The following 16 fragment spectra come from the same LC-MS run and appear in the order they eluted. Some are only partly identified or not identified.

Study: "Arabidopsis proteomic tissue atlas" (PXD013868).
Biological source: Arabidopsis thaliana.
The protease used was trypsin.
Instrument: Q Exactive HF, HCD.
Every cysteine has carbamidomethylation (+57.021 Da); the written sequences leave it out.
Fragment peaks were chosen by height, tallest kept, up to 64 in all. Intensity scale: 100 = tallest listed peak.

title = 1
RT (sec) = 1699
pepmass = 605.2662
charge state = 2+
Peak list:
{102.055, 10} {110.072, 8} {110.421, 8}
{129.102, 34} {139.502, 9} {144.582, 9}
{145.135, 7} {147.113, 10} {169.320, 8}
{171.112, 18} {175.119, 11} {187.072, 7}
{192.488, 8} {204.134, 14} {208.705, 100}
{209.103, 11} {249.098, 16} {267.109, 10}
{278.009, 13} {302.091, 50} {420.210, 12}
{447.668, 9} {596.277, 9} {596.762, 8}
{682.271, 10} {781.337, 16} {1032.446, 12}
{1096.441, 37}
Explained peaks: 147.113 y1+ +K, 204.134 y2+ +G, 420.210 y4+ +SE, 682.271 y6+ +DM(+15.99), 781.337 y7+ +V, 1096.441 y10+ +GEE, 171.112 b2+ +IG, 129.102 y1-H2O+, 1032.446 y10-CH4SO+, 596.762 p-NH3++, 102.055 imm E
Proposed peptides:
* IGEEVDM(+15.99)SEGK (prob. 0.99)
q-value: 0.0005

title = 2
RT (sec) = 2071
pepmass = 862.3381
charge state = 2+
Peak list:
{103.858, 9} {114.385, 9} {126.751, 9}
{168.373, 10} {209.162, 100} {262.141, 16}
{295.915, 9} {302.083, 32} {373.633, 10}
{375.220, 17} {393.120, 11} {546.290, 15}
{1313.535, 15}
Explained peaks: 262.141 y2+ +DK, 375.220 y3+ +L, 1313.535 y11+, 393.120 b3-H2O+
Proposed peptides:
* YSCGEM(+15.99)CSTEQLDK (prob. 0.60)

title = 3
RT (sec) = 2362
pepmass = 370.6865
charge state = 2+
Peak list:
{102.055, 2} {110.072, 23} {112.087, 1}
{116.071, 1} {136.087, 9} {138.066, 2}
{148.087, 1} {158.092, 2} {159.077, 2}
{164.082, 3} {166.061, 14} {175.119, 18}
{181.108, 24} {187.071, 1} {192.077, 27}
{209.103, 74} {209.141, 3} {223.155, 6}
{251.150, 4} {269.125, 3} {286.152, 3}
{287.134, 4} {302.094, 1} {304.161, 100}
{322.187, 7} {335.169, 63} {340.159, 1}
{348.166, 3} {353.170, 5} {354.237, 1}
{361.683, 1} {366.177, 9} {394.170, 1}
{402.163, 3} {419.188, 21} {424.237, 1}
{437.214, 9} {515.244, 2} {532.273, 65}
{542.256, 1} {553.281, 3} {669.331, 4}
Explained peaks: 532.273 y5+, 209.103 b2+ +HA, 515.244 y5-NH3+, 181.108 a2+, 361.683 p-H2O++, 110.072 imm H
Proposed peptides:
* HASNPSK (prob. 0.35)
* AHSNPSK (prob. 0.05)

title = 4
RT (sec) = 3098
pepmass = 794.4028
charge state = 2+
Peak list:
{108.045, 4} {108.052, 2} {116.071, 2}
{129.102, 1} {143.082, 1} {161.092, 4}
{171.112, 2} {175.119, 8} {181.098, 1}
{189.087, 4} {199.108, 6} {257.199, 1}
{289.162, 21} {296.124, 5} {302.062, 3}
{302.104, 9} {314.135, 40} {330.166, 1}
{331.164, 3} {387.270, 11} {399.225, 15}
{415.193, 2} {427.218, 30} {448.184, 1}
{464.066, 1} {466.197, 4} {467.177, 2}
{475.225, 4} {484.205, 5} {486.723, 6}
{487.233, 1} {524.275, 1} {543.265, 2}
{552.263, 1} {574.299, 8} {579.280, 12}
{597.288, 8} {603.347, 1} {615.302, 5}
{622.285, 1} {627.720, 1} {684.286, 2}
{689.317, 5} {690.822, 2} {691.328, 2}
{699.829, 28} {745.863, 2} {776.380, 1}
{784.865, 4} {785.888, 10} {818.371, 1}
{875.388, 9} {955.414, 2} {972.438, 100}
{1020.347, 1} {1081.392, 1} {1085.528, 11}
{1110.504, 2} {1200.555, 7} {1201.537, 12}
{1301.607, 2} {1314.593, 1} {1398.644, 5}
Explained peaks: 175.119 y1+ +R, 387.270 y3+ +LV, 603.347 y5+ +TD, 415.193 b3+ +REE, 1201.537 b10+, 1314.593 b11+ +L, 785.888 p-NH3++
Proposed peptides:
* REELEAQETDLVR (prob. 0.90)
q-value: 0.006

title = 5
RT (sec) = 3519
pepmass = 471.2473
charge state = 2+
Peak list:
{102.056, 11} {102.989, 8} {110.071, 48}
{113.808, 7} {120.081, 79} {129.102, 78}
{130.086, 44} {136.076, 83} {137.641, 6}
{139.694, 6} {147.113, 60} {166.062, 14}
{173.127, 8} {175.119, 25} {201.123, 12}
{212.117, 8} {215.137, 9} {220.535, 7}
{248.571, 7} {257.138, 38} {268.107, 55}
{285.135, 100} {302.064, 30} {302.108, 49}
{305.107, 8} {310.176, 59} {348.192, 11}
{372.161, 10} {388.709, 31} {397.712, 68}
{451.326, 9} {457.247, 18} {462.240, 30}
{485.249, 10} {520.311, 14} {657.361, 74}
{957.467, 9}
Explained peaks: 147.113 y1+ +K, 310.176 y2+ +Y, 457.247 y3+ +F, 657.361 y5+ +SL, 397.712 y6++ +H, 285.135 b2+ +FH, 485.249 b4+ +SL, 129.102 y1-H2O+, 130.086 y1-NH3+, 388.709 y6-H2O++, 257.138 a2+, 462.240 p-H2O++, 173.127 int SL-CO, 201.123 int SL, 348.192 int SLF, 110.071 imm H, 120.081 imm F, 136.076 imm Y
Proposed peptides:
* FHSLFYK (prob. 0.99)
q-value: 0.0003

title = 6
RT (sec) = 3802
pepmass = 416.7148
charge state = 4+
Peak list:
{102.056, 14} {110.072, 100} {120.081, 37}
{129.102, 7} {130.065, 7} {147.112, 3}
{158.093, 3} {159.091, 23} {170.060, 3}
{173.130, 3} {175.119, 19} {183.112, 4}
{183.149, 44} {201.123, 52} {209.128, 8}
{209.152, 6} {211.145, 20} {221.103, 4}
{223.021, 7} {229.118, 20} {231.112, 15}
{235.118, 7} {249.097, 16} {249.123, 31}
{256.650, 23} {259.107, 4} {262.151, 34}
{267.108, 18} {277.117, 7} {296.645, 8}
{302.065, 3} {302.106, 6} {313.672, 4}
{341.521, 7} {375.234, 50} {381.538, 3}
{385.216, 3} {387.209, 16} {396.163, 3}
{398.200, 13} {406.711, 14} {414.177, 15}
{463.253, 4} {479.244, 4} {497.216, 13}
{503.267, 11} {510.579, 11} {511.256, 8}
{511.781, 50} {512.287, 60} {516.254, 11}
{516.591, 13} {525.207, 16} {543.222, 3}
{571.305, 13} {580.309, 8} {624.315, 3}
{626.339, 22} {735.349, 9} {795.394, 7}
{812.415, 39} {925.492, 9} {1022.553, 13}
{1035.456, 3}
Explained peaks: 175.119 y1+ +R, 262.151 y2+ +S, 375.234 y3+ +I, 256.650 y4++ +H, 626.339 y5+ +N, 313.672 y5++, 812.415 y6+ +W, 406.711 y6++, 925.492 y7+ +I, 463.253 y7++, 1022.553 y8+ +P, 511.781 y8++, 341.521 y8+++, 580.309 y9++ +H, 387.209 y9+++, 479.244 y11+++ +FE, 229.118 b2+ +VE, 158.093 y1-NH3+, 795.394 y6-NH3+, 398.200 y6-NH3++, 503.267 y8-NH3++, 571.305 y9-H2O++, 201.123 a2+, 183.149 int PI-CO, 211.145 int PI, 235.118 int HP, 249.097 int EH-H2O, 249.123 int EF-CO, 259.107 int EF-H2O, 267.108 int EH, 277.117 int EF, 396.163 int FEH-H2O, 414.177 int FEH, 543.222 int EFEH, 102.056 imm E, 110.072 imm H, 120.081 imm F, 159.091 imm W, 512.287 y8++ 13C
Proposed peptides:
* VEFEHPIWNHISR (prob. 0.99)
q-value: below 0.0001

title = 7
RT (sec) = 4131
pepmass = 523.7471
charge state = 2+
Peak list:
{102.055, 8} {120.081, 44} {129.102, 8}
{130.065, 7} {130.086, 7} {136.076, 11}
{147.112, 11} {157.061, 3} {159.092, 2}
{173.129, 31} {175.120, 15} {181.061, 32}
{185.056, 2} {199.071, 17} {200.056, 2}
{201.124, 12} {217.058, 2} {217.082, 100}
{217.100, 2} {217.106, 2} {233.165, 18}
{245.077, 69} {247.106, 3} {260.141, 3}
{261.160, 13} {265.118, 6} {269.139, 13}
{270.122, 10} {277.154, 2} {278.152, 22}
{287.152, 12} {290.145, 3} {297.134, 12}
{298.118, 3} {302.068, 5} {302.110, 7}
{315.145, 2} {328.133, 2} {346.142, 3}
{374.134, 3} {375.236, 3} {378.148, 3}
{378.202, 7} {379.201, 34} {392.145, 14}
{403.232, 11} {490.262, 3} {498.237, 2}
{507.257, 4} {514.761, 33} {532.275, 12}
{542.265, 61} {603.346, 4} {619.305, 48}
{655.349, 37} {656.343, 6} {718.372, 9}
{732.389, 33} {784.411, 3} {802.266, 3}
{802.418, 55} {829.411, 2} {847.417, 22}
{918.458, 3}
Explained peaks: 147.112 y1+ +K, 278.152 y2+ +M, 379.201 y3+ +T, 542.265 y4+ +Y, 655.349 y5+ +I, 802.418 y6+ +F, 245.077 b2+ +DE, 392.145 b3+ +F, 129.102 y1-H2O+, 130.086 y1-NH3+, 260.141 y2-H2O+, 784.411 y6-H2O+, 374.134 b3-H2O+, 217.082 a2+, 233.165 int FI-CO, 247.106 int YT-H2O, 261.160 int FI, 265.118 int YT, 277.154 int IY, 378.202 int IYT, 102.055 imm E, 120.081 imm F, 136.076 imm Y
Proposed peptides:
* DEFIYTMK (prob. 0.99)
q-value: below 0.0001
Probably co-isolated: QWLSEIDR [z=2] - 175.120 y1+, 290.145 y2+, 315.145 b2+, 403.232 y3+, 532.275 y4+, 619.305 y5+, 732.389 y6+

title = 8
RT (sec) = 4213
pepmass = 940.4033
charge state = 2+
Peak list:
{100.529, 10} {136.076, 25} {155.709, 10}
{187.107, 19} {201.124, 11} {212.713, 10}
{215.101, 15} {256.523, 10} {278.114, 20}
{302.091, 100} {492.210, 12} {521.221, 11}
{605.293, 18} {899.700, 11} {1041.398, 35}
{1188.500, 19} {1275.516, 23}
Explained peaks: 521.221 y5+, 1275.516 y12+, 215.101 b2+ +DV, 492.210 b4+ +YN, 605.293 b5+ +L, 187.107 a2+, 201.124 int LS, 278.114 int YN, 136.076 imm Y
Proposed peptides:
* DVYNLSFSNTAM(+15.99)DDGSK (prob. 0.90)
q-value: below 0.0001

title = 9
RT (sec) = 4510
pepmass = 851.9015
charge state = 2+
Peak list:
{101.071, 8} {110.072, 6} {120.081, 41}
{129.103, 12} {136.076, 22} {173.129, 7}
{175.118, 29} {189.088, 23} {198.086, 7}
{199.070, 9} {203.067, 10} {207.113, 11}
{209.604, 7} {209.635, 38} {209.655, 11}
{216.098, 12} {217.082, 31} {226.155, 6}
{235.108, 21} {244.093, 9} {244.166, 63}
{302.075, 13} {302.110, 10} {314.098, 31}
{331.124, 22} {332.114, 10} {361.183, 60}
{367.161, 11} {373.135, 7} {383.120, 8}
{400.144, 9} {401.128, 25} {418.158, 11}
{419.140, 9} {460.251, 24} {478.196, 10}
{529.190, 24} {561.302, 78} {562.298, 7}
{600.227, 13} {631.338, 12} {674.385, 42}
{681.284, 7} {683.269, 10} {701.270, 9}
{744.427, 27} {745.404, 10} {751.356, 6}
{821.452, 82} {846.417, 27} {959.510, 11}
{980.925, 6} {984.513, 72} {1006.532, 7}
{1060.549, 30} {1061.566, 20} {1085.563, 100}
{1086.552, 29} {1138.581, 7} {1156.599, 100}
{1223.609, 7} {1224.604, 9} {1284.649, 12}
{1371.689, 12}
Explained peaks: 175.118 y1+ +R, 361.183 y3+ +GE, 460.251 y4+ +V, 561.302 y5+ +T, 674.385 y6+ +I, 821.452 y7+ +F, 984.513 y8+ +Y, 1085.563 y9+ +T, 1156.599 y10+ +A, 1284.649 y11+ +Q, 1371.689 y12+ +S, 217.082 b2+ +ES, 419.140 b4+ +DS, 1138.581 y10-H2O+, 199.070 b2-H2O+, 314.098 b3-H2O+, 401.128 b4-H2O+, 529.190 b5-H2O+, 600.227 b6-H2O+, 701.270 b7-H2O+, 189.088 a2+, 198.086 int SQ-H2O, 203.067 int SD, 216.098 int SQ, 331.124 int DSQ, 418.158 int SDSQ, 101.071 imm Q, 120.081 imm F, 136.076 imm Y
Proposed peptides:
* ESDSQATYFITVGER (prob. 0.99)
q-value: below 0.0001
Probably co-isolated: FSDQYTLTIDSADPK [z=2] - 235.108 b2+, 244.166 y2+, 478.196 b4+, 846.417 y8+, 959.510 y9+, 1060.549 y10+, 1223.609 y11+

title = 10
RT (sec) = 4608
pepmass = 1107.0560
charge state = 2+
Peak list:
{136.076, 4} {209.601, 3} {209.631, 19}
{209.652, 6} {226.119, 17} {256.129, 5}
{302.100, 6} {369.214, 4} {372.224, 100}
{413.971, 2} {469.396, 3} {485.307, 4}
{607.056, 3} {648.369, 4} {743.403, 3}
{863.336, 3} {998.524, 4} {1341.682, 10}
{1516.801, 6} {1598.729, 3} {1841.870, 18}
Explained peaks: 372.224 y3+ +PQK, 485.307 y4+ +I, 648.369 y5+ +Y, 1341.682 y11+, 743.403 b7+, 1841.870 b16+, 256.129 b3-H2O+, 369.214 b4-H2O+, 226.119 int PQ, 136.076 imm Y
Proposed peptides:
* VSSILNEEYEASKDYIPQK (prob. 0.90)
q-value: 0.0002

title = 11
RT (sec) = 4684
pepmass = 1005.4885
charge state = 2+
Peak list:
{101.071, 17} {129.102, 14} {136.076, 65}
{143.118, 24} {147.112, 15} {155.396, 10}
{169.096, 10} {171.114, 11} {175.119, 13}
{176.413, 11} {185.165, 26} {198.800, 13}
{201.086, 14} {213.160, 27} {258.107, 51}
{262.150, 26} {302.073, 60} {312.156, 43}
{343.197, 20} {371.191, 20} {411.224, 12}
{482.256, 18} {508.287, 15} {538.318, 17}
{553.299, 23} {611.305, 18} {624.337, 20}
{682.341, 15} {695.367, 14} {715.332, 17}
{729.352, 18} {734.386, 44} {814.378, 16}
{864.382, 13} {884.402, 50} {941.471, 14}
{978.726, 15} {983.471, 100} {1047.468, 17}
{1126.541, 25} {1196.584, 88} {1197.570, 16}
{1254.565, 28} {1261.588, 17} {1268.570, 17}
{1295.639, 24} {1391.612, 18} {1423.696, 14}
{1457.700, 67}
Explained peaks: 147.112 y1+ +K, 611.305 y5+, 682.341 y6+ +A, 884.402 y8+ +SD, 983.471 y9+ +V, 1196.584 y11+ +NV, 1295.639 y12+ +V, 1423.696 y13+ +Q, 201.086 b2+ +AE, 258.107 b3+ +G, 371.191 b4+ +I, 715.332 b7+ +SEQ, 814.378 b8+ +V, 129.102 y1-H2O+, 343.197 a4+, 143.118 int GI-CO, 171.114 int GI, 101.071 imm Q, 136.076 imm Y
Proposed peptides:
* AEGISEQVNVVSDAYEATK (prob. 0.99)
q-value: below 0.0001
Species: Arabidopsis thaliana

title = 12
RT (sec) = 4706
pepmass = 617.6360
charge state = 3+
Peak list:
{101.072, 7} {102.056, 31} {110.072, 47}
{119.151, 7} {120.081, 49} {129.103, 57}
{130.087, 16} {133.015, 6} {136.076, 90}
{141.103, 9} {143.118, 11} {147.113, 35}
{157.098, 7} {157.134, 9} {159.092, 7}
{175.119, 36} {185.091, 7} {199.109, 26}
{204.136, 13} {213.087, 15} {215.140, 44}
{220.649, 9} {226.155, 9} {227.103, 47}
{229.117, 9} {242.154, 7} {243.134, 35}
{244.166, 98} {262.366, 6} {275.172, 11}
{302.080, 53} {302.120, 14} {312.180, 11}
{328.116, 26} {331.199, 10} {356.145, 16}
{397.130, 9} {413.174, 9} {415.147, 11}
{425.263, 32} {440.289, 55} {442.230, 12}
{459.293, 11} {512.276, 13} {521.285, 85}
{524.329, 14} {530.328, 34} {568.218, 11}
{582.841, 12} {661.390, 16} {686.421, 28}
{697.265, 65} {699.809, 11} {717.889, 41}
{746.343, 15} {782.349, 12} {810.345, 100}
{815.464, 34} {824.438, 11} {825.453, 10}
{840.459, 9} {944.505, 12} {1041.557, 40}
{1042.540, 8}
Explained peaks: 147.113 y1+ +K, 204.136 y2+ +G, 275.172 y3+ +A, 459.293 y5+ +AL, 530.328 y6+ +A, 686.421 y8+ +GV, 815.464 y9+ +E, 944.505 y10+ +E, 1041.557 y11+ +P, 521.285 y11++, 568.218 b5+, 697.265 b6+ +E, 810.345 b7+ +I, 129.103 y1-H2O+, 130.087 y1-NH3+, 512.276 y11-H2O++, 746.343 b7-CH4SO+, 782.349 a7+, 302.120 int GPM(+15.99), 356.145 int PEE, 102.056 imm E, 110.072 imm H
Proposed peptides:
* HGPM(+15.99)EEIPEEGVAALAGK (prob. 0.99)
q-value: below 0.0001

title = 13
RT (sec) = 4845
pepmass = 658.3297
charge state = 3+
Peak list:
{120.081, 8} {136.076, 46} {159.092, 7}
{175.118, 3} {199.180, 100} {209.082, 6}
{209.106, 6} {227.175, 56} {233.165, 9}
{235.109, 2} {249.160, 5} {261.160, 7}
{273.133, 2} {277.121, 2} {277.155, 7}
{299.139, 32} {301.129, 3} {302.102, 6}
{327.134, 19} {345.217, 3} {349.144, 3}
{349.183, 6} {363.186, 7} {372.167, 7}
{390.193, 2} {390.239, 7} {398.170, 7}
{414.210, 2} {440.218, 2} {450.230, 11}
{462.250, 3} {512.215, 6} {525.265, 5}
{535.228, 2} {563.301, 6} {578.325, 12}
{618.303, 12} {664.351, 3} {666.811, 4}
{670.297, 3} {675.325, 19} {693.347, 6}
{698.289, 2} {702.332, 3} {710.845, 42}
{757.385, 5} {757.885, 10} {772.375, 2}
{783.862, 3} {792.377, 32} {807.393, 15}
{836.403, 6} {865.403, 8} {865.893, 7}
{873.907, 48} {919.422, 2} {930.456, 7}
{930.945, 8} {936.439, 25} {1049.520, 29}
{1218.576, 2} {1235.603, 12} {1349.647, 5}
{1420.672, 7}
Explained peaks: 175.118 y1+ +R, 349.183 y3+ +SS, 450.230 y4+ +T, 578.325 y5+ +K, 693.347 y6+ +D, 807.393 y7+ +N, 936.439 y8+ +E, 1049.520 y9+ +L, 525.265 y9++, 1235.603 y10+ +W, 618.303 y10++, 1349.647 y11+ +N, 675.325 y11++, 1420.672 y12+ +A, 710.845 y12++, 792.377 y13++ +Y, 873.907 y14++ +Y, 930.456 y15++ +L, 227.175 b2+ +IL, 390.239 b3+ +Y, 1218.576 y10-NH3+, 666.811 y11-NH3++, 702.332 y12-NH3++, 783.862 y13-NH3++, 865.403 y14-NH3++, 199.180 a2+, 235.109 int YA, 249.160 int LY-CO, 273.133 int NW-CO, 277.155 int LY, 299.139 int YY-CO, 301.129 int NW, 327.134 int YY, 372.167 int ANW, 398.170 int YYA, 440.218 int LYY, 512.215 int YYAN, 535.228 int YANW, 136.076 imm Y, 159.092 imm W
Proposed peptides:
* ILYYANWLENDKTSSR (prob. 0.99)
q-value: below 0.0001

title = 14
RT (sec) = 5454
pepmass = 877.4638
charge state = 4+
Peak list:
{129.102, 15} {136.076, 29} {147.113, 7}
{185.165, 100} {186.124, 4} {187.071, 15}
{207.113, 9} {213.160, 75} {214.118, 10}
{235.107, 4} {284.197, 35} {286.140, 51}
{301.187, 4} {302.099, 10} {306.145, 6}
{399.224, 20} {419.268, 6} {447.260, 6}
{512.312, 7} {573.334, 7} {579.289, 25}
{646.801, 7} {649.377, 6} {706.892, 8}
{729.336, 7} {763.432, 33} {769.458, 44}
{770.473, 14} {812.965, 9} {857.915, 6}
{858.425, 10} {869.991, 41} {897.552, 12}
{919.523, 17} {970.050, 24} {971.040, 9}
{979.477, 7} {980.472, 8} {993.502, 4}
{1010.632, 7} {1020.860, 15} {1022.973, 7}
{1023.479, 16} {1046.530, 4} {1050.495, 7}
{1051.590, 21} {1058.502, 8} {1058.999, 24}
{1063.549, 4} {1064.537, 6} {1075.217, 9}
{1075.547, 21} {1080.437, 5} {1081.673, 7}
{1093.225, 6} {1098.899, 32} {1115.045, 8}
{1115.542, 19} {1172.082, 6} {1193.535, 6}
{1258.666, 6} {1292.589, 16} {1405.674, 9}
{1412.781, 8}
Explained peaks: 147.113 y1+ +K, 573.334 y5+, 769.458 y7+ +PV, 897.552 y8+ +K, 1010.632 y9+ +L, 1081.673 y10+ +A, 649.377 y12++ +SE, 1412.781 y13+ +D, 706.892 y13++, 763.432 y14++ +I, 812.965 y15++ +V, 869.991 y16++ +N, 919.523 y17++ +V, 970.050 y18++ +T, 1051.590 y19++ +Y, 1258.666 y23++, 1020.860 y28+++, 1075.217 y29+++ +Y, 1098.899 y30+++ +A, 213.160 b2+ +LV, 284.197 b3+ +A, 447.260 b4+ +Y, 1292.589 b12+, 646.801 b12++, 1405.674 b13+ +I, 129.102 y1-H2O+, 185.165 a2+, 419.268 a4+, 186.124 int KG, 207.113 int AY-CO, 214.118 int VN, 235.107 int AY, 302.099 int GDE, 306.145 int AYA, 136.076 imm Y, 1075.547 y29+++ 13C
Proposed peptides:
* LVAYAEDTKGDEIYTVNVIDSEALKPVGQQLK (prob. 0.99)
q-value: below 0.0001

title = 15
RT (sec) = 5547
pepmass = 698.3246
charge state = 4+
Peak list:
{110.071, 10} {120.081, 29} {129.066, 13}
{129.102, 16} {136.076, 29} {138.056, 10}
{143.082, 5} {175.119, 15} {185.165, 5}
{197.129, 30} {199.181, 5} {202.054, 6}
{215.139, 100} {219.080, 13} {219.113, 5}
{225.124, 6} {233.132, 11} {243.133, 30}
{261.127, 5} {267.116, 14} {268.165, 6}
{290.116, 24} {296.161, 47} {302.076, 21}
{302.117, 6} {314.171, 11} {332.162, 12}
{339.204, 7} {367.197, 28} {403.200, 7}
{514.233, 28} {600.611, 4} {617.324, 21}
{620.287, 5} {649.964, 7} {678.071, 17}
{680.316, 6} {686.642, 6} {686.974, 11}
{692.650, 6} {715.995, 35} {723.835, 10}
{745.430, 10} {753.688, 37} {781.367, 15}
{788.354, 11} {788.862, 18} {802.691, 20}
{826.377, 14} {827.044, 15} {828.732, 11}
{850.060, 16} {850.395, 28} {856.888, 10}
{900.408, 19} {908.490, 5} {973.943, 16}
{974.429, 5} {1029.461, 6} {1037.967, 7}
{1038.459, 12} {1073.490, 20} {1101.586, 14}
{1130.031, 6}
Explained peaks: 175.119 y1+ +R, 617.324 y5+, 745.430 y6+ +K, 908.490 y7+ +Y, 680.316 y11++, 723.835 y12++ +S, 856.888 y14++ +HE, 900.408 y15++ +S, 600.611 y15+++, 973.943 y16++ +F, 1037.967 y17++ +Q, 1073.490 y18++ +A, 715.995 y18+++, 1130.031 y19++ +L, 753.688 y19+++, 802.691 y20+++ +M(+15.99), 826.377 y21+++ +A, 850.060 y22+++ +A, 243.133 b2+ +EI, 314.171 b3+ +A, 788.354 b15++, 1029.461 y17-NH3++, 225.124 b2-H2O+, 296.161 b3-H2O+, 367.197 b4-H2O+, 514.233 b5-H2O+, 215.139 a2+, 143.082 int AA, 219.080 int AM(+15.99), 233.132 int M(+15.99)L-CO, 261.127 int M(+15.99)L, 290.116 int AAM(+15.99), 332.162 int AM(+15.99)L, 403.200 int IAAM(+15.99), 110.071 imm H, 120.081 imm F, 136.076 imm Y, 788.862 b15++ 13C, 850.395 y22+++ 13C
Proposed peptides:
* EIAAM(+15.99)LAQFSHESGSFCYKEEIAR (prob. 0.99)
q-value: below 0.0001

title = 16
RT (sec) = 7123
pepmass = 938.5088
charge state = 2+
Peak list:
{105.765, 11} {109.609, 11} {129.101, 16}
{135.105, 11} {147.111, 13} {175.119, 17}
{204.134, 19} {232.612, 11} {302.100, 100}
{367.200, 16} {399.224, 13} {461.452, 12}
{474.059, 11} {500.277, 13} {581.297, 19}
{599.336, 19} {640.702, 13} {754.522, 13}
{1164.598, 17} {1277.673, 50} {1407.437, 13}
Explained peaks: 147.111 y1+ +K, 204.134 y2+ +G, 367.200 y3+ +Y, 581.297 y5+ +DV, 1164.598 y10+, 1277.673 y11+ +I, 399.224 b4+, 500.277 b5+ +T, 599.336 b6+ +V, 129.101 y1-H2O+
Proposed peptides:
* GLLDTVIQNELVDVYGK (prob. 0.99)
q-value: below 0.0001